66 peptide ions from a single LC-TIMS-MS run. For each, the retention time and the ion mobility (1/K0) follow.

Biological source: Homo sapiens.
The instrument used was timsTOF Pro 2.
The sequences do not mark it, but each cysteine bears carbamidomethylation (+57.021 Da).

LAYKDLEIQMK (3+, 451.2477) RT 59.9 min; 1/K0 = 0.823
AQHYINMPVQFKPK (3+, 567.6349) RT 54.6 min; 1/K0 = 0.891
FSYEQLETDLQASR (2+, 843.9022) RT 75.6 min; 1/K0 = 1.084
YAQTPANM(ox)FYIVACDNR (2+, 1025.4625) RT 68.5 min; 1/K0 = 1.192
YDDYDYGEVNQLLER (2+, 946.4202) RT 77.0 min; 1/K0 = 1.138
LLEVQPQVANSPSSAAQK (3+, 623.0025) RT 55.2 min; 1/K0 = 0.901
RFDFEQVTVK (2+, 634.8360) RT 56.8 min; 1/K0 = 0.986
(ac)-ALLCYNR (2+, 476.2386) RT 66.3 min; 1/K0 = 0.844
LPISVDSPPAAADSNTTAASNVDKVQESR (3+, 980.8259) RT 60.9 min; 1/K0 = 1.089
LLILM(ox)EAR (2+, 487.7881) RT 60.2 min; 1/K0 = 0.884
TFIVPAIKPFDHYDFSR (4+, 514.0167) RT 80.3 min; 1/K0 = 0.879
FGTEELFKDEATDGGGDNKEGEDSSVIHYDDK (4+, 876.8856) RT 62.9 min; 1/K0 = 1.092
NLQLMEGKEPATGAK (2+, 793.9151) RT 44.3 min; 1/K0 = 1.101
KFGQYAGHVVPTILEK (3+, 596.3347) RT 58.7 min; 1/K0 = 0.974
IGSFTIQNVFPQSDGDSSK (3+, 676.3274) RT 79.8 min; 1/K0 = 0.876
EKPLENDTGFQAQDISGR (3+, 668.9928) RT 52.0 min; 1/K0 = 0.886
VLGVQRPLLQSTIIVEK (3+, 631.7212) RT 71.6 min; 1/K0 = 0.890
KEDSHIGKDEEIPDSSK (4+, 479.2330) RT 26.6 min; 1/K0 = 0.830
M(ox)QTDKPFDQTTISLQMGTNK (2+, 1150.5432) RT 62.6 min; 1/K0 = 1.261
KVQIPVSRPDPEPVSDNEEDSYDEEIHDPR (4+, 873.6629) RT 58.1 min; 1/K0 = 1.108
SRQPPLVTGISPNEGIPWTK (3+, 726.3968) RT 73.5 min; 1/K0 = 0.910
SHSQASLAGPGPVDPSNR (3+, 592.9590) RT 38.0 min; 1/K0 = 0.836
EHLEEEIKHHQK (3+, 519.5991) RT 14.1 min; 1/K0 = 0.789
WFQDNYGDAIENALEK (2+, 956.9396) RT 84.1 min; 1/K0 = 1.141
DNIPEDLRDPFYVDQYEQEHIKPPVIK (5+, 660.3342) RT 80.6 min; 1/K0 = 0.948
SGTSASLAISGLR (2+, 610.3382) RT 57.5 min; 1/K0 = 0.947
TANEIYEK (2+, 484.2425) RT 37.5 min; 1/K0 = 0.855
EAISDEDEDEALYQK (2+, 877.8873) RT 52.7 min; 1/K0 = 1.109
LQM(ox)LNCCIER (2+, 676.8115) RT 45.6 min; 1/K0 = 0.992
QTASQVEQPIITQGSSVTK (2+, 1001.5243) RT 54.9 min; 1/K0 = 1.181
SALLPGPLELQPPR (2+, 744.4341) RT 81.9 min; 1/K0 = 1.021
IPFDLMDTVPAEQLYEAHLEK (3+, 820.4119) RT 92.5 min; 1/K0 = 1.025
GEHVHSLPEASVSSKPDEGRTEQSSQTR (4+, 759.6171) RT 30.3 min; 1/K0 = 1.008
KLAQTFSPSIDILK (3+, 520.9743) RT 71.0 min; 1/K0 = 0.836
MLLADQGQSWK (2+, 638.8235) RT 58.4 min; 1/K0 = 0.995
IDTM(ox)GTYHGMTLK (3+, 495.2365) RT 45.3 min; 1/K0 = 0.843
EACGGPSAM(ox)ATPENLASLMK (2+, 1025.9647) RT 72.1 min; 1/K0 = 1.198
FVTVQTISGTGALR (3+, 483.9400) RT 66.1 min; 1/K0 = 0.841
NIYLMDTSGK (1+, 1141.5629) RT 56.0 min; 1/K0 = 1.421
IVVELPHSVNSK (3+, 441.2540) RT 53.5 min; 1/K0 = 0.818
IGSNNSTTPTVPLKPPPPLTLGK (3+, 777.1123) RT 73.4 min; 1/K0 = 0.956
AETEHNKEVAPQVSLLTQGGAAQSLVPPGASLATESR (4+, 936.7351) RT 77.8 min; 1/K0 = 0.968
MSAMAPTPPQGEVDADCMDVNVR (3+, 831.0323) RT 69.0 min; 1/K0 = 1.056
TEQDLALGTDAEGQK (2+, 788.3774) RT 46.0 min; 1/K0 = 1.063
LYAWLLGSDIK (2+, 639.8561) RT 85.5 min; 1/K0 = 0.965
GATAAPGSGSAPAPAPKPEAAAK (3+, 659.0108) RT 34.0 min; 1/K0 = 0.968
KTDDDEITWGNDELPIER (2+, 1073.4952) RT 70.9 min; 1/K0 = 1.212
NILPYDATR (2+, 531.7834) RT 55.0 min; 1/K0 = 0.875
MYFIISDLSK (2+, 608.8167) RT 81.8 min; 1/K0 = 0.949
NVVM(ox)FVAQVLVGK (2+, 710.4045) RT 98.6 min; 1/K0 = 1.018
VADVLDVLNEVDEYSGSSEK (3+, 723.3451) RT 94.2 min; 1/K0 = 0.935
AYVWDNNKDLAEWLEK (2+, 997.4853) RT 82.0 min; 1/K0 = 1.192
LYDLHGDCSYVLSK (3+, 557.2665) RT 58.7 min; 1/K0 = 0.828
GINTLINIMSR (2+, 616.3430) RT 80.3 min; 1/K0 = 0.945
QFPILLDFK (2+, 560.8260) RT 90.3 min; 1/K0 = 0.904
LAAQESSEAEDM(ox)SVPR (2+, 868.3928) RT 39.6 min; 1/K0 = 1.073
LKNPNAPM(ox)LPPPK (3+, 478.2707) RT 39.8 min; 1/K0 = 0.849
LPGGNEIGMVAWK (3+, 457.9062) RT 72.3 min; 1/K0 = 0.778
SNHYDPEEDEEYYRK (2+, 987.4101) RT 35.7 min; 1/K0 = 1.132
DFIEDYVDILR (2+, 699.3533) RT 98.1 min; 1/K0 = 1.030
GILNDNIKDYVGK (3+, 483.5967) RT 60.9 min; 1/K0 = 0.793
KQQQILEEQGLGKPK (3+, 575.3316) RT 34.8 min; 1/K0 = 0.911
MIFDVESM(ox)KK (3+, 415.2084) RT 48.6 min; 1/K0 = 0.771
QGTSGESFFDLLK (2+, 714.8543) RT 86.3 min; 1/K0 = 1.014
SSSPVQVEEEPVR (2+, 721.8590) RT 46.4 min; 1/K0 = 1.001
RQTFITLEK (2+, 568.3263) RT 44.5 min; 1/K0 = 0.925